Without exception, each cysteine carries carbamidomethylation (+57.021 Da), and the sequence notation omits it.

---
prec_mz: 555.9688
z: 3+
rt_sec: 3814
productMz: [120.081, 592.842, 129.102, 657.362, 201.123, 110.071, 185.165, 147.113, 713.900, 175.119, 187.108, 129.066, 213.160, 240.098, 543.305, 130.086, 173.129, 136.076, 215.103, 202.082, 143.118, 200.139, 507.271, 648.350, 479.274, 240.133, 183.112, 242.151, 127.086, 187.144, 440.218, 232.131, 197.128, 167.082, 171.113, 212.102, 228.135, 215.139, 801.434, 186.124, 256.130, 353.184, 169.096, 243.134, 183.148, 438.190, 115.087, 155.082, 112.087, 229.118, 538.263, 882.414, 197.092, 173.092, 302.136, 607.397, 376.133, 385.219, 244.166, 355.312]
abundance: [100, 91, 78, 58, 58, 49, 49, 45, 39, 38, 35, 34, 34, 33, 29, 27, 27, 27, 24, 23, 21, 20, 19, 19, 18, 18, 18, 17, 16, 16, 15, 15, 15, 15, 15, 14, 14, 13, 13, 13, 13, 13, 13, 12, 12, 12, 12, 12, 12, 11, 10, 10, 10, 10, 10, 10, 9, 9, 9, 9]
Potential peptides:
1. (-17.03)-QQLEVQRAEAELLR - 0.99
Modified residues: cyclisation to pyroglutamate on the N-terminus
Molecular formula: C71H120N22O24
Monoisotopic mass: 1664.8846 Da
Intensity explained: 25%
Cleavages seen: 6 of 13
Organism: Mus musculus
Order not fixed by the main ion series: Q1-Q2, R7-L13
Annotated peaks: {"immonium R-NH3": 112.087, "y1": 175.119, "a2": 212.102, "b2": 240.098, "b3": 353.184, "y8++": 479.274, "y9++": 543.305, "y10++": 592.842, "y11-H2O++": 648.350, "y11++": 657.362, "y12++": 713.900}

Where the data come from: The study covers Homo sapiens and Mus musculus. Sample conditions: strain: C57BL/6; material: cerebellum; genotype: Sacs knockout; extract: whole tissue lysate (8 M urea); method: Orbitrap Exploris 480. The proteins were cleaved with trypsin. The peptide ions were fragmented by HCD.